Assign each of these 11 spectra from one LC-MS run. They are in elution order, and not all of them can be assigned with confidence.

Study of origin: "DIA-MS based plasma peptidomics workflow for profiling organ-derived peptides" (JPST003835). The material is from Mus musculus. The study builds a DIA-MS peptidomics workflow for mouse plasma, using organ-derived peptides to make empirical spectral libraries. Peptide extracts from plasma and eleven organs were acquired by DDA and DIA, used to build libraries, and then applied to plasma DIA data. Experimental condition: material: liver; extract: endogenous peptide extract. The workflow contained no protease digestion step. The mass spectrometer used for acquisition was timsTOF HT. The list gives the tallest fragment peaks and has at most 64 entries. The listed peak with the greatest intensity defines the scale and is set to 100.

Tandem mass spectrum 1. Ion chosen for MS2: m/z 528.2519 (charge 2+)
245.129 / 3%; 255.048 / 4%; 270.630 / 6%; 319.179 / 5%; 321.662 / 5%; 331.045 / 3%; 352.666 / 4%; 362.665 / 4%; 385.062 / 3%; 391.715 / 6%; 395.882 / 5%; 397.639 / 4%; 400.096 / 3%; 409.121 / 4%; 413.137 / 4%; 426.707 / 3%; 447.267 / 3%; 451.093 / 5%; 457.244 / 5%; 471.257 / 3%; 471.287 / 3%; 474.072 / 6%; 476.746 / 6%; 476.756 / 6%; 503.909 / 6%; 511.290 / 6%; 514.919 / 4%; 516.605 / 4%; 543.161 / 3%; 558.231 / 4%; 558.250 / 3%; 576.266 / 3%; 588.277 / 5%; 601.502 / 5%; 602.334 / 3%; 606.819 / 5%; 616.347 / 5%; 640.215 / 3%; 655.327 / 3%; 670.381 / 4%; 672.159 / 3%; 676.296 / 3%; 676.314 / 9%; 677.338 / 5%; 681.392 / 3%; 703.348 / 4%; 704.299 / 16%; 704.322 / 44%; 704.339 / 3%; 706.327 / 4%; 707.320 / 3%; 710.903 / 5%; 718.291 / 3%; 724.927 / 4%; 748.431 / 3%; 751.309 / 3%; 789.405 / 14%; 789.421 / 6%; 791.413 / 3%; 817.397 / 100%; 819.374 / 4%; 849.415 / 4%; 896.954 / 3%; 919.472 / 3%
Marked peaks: no assignments
First choice: unassigned

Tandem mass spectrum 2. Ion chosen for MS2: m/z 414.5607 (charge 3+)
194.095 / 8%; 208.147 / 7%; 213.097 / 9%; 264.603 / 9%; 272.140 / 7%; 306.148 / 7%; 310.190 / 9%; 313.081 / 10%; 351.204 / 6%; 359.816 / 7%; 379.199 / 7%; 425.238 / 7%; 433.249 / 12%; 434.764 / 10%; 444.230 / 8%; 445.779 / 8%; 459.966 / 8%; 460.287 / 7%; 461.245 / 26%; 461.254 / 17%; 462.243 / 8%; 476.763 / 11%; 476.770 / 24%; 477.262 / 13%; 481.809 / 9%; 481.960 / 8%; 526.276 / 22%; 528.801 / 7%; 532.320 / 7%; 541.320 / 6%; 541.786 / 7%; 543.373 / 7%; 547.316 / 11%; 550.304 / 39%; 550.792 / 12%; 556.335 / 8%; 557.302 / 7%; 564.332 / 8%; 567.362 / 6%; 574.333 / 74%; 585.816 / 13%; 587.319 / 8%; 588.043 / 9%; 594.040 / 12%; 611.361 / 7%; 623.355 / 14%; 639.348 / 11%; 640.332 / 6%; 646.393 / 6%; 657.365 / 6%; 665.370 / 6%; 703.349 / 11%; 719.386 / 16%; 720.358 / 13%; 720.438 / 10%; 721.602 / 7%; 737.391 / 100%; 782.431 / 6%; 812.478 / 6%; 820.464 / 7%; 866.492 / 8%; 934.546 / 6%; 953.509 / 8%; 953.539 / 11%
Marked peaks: no assignments
First choice: unidentified

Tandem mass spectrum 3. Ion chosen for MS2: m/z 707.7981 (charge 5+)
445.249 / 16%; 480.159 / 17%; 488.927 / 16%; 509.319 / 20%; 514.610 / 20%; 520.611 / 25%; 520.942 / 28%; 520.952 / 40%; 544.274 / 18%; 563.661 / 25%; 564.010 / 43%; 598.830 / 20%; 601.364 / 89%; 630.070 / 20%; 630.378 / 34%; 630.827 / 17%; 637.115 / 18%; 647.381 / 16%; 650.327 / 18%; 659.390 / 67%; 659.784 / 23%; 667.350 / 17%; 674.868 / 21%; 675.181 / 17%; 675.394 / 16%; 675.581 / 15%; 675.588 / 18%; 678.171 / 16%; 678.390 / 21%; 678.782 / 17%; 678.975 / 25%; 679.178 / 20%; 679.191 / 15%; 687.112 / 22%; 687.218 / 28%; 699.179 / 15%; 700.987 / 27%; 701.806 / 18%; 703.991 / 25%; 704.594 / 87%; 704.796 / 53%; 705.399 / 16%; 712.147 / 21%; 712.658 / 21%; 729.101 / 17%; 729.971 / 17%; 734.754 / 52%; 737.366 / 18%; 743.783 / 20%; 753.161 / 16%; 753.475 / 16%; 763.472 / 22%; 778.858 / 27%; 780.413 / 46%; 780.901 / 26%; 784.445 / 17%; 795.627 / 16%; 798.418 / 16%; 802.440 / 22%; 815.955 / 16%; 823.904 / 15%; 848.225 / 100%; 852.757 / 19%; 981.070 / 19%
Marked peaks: no assignments
First choice: none found

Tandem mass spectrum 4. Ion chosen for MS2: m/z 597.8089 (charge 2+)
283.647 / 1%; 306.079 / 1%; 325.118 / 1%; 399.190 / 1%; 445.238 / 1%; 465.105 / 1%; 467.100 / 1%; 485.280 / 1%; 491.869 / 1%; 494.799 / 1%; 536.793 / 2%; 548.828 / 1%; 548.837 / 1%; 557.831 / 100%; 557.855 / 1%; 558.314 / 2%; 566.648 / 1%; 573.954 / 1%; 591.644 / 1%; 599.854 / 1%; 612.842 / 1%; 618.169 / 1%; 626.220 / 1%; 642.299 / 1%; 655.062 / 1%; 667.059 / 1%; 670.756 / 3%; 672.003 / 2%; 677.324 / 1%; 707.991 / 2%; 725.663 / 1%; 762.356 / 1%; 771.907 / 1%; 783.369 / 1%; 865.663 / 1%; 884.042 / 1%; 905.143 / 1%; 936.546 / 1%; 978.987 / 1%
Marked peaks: y4 at 399.190, y6 +WG at 642.299
First choice: PSLGVVWGPPDA
Assignment confidence: 0.40
Also possible: none of these 0.60

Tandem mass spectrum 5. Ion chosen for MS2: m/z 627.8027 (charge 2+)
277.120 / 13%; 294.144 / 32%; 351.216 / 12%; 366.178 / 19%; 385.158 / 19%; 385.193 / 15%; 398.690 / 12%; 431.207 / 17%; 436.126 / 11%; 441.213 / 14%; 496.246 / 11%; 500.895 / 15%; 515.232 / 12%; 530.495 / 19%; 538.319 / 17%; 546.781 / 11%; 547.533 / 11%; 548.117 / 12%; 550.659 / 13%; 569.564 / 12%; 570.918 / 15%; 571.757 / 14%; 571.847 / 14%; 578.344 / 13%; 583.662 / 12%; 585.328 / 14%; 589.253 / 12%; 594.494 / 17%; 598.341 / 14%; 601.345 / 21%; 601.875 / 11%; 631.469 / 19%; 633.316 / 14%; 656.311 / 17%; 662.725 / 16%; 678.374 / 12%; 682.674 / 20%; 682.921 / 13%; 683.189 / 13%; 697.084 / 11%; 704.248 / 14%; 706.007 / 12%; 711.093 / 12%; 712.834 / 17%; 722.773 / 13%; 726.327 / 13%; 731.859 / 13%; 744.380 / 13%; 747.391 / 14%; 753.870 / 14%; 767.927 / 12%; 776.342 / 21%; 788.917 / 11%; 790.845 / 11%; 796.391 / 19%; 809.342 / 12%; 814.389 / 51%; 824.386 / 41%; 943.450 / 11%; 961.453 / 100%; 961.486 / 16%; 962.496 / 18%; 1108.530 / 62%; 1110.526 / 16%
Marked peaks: y2 +FQ at 294.144, y3 +F at 441.213, y7 at 824.386, b4 at 431.207, b6 +PQ at 656.311, b8 +SA at 814.389, b9 +F at 961.453, b10 +F at 1108.530, y2-NH3 at 277.120, b7-NH3 at 726.327, b8-H2O++ at 398.690, b9-H2O at 943.450, internal AFF at 366.178
First choice: GKMNPQSAFFQ
Assignment confidence: 0.90
Also possible: none
PTMs: none

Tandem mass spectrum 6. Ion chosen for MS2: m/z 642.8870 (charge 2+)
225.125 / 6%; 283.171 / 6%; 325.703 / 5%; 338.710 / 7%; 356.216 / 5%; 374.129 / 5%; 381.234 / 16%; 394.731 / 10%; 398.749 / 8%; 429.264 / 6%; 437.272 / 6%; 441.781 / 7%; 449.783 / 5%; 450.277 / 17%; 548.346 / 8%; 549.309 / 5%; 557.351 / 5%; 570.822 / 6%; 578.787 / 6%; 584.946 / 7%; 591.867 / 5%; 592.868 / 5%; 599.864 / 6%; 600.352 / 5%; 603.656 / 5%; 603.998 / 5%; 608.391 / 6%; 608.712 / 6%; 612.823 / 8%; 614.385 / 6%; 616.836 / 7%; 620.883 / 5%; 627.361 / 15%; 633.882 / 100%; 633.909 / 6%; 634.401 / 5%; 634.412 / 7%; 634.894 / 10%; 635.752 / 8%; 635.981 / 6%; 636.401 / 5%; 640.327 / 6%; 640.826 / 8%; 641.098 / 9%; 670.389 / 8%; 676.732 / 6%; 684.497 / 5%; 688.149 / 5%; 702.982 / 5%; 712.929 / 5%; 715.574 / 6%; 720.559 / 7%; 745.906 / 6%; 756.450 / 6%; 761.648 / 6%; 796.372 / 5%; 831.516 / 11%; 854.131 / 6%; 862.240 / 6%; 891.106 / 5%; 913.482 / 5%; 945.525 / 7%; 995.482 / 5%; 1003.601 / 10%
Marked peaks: no assignments
First choice: no confident match

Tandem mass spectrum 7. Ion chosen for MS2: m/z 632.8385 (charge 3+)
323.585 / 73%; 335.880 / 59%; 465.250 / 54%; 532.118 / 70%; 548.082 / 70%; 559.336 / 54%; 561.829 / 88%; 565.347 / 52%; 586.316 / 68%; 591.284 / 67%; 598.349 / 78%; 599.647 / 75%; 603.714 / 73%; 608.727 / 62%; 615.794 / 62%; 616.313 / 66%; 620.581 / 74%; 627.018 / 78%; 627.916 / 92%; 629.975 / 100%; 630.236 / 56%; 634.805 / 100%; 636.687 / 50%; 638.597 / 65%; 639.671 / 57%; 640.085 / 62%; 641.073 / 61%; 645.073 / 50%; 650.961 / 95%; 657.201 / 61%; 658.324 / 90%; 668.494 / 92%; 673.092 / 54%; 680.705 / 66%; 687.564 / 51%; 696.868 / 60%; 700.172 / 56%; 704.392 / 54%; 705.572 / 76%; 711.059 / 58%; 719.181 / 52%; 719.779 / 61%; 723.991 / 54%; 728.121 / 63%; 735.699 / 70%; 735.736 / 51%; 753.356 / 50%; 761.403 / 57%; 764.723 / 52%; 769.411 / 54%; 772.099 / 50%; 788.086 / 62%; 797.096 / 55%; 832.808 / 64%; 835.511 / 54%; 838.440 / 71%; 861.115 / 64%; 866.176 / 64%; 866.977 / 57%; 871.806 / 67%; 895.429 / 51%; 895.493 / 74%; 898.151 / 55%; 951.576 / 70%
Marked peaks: no assignments
First choice: no peptide assigned

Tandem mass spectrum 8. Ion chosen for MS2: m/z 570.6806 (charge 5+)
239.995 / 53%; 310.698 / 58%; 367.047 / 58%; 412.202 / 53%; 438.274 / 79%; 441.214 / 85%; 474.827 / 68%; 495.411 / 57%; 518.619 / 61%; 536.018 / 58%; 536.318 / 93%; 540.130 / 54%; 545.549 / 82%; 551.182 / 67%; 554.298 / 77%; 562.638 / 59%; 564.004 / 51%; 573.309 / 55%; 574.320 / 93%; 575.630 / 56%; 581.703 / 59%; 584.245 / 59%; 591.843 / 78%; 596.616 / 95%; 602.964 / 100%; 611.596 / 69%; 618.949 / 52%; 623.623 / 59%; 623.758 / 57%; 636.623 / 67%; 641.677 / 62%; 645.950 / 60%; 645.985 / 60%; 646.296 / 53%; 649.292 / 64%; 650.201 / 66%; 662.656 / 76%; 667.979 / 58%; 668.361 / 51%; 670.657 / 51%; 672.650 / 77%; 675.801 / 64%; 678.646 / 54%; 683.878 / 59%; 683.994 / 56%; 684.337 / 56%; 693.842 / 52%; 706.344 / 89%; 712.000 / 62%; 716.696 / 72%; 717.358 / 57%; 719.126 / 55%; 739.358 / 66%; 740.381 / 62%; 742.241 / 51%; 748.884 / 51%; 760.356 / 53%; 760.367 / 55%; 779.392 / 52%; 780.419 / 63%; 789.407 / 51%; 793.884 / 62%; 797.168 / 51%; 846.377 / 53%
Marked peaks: no assignments
First choice: not identified

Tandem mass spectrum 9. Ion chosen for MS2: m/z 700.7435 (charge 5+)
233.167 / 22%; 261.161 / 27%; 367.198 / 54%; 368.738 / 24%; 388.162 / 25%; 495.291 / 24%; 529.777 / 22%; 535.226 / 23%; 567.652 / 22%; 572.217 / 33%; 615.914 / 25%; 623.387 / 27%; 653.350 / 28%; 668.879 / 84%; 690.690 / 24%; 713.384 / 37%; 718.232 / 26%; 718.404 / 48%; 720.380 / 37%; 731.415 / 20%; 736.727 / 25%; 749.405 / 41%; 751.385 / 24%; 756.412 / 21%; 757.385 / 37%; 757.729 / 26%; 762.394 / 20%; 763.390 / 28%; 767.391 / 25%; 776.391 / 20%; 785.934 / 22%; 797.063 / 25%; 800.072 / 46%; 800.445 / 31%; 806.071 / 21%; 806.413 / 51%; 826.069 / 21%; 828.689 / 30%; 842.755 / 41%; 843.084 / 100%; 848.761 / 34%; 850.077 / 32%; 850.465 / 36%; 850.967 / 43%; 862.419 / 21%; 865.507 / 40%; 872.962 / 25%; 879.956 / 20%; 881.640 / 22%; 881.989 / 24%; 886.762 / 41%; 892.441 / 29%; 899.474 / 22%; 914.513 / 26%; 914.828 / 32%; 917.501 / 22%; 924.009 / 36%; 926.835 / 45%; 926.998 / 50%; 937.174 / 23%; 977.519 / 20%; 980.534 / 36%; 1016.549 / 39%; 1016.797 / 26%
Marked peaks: no assignments
First choice: no reliable match

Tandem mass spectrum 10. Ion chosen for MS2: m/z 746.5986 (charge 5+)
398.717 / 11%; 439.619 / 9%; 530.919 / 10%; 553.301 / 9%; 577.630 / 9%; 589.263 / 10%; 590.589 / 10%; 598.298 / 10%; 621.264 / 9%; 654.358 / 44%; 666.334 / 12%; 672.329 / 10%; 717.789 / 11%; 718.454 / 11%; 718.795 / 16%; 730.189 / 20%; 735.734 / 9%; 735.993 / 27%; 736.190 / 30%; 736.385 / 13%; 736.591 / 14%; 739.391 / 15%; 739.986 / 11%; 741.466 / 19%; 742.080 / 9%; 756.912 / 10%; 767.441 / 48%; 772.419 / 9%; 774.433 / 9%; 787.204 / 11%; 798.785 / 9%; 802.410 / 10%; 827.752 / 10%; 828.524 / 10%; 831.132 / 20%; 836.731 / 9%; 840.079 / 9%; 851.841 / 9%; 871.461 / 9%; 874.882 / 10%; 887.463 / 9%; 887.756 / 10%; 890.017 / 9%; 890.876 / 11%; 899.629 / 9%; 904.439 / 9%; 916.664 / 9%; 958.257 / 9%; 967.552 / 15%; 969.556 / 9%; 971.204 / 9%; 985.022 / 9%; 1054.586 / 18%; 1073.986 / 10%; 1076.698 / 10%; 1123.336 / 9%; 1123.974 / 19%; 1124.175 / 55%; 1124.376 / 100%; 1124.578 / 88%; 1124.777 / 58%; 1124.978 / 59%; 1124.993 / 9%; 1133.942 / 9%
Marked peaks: no assignments
First choice: unidentified

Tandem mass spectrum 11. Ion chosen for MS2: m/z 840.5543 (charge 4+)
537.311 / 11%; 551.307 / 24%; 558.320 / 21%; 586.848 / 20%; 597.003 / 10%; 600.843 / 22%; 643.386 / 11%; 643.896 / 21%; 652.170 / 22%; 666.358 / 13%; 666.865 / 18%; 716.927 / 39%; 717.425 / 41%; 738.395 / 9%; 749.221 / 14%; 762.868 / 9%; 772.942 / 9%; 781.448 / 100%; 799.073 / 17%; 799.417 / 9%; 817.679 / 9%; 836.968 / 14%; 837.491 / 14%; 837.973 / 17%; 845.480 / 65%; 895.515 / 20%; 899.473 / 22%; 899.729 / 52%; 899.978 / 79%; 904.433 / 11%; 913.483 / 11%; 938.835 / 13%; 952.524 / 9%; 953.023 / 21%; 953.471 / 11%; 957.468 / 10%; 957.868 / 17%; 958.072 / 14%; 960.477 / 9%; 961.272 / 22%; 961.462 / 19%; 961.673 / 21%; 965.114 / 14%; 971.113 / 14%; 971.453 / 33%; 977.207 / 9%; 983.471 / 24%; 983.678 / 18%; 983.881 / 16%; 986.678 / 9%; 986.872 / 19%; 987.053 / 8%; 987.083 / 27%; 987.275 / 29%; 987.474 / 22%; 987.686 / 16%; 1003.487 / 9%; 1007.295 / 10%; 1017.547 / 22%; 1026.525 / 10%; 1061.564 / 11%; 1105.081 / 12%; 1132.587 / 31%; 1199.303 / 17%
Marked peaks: no assignments
First choice: no confident match